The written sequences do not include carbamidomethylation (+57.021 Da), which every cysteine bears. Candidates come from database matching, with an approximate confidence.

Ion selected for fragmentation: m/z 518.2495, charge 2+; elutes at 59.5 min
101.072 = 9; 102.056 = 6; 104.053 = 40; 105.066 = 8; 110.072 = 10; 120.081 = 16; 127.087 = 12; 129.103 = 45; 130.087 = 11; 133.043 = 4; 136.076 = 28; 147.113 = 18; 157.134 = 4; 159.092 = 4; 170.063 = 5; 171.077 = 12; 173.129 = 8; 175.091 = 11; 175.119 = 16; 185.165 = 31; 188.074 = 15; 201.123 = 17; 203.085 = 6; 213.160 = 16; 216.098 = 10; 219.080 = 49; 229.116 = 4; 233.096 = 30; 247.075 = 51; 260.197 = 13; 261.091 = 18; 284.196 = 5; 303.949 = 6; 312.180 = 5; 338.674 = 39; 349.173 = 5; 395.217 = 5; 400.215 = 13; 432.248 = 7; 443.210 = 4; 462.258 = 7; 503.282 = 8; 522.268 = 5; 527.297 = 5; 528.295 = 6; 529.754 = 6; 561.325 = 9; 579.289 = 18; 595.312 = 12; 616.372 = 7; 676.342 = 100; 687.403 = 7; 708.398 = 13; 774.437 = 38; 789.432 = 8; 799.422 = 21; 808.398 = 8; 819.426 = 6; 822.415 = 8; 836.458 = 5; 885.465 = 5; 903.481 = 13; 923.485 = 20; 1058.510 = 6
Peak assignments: imm M = 104.053 | imm Y = 136.076 | y(1) = 175.119 | a(2) = 219.080 | b(2) = 247.075 | y(6)^2 = 338.674 | y(7)^2 = 395.217 | y(4) = 522.268 | y(5) = 579.289 | y(6) = 676.342 | y(7) = 789.432
Peptide matches:
* DMLPGSYPR (99%)
Modified residues: none | Molecular formula: C45H70N12O14S | Precursor error: -1.0 ppm | Intensity explained: 37% | Bonds covered: 5 of 8 | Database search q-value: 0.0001 | Order not fixed by the main ion series: D1-M2, S6-P8
Further peaks fit a co-eluting peptide: MESALDQLK, charge 2, m/z 517.76; its peaks: y(1) = 147.113 | y(2) = 260.197 | b(2) = 261.091 | y(4) = 503.282 | y(5) = 616.372 | y(6) = 687.403 | y(7) = 774.437 | y(8) = 903.481

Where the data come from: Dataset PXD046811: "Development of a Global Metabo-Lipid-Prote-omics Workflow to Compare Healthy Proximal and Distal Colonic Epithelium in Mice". The sample comes from Mus musculus. Experimental condition: genotype: wild type; health: healthy. Digestion was done with trypsin. Mass spectrometer: Q Exactive HF-X. Fragmentation method: HCD.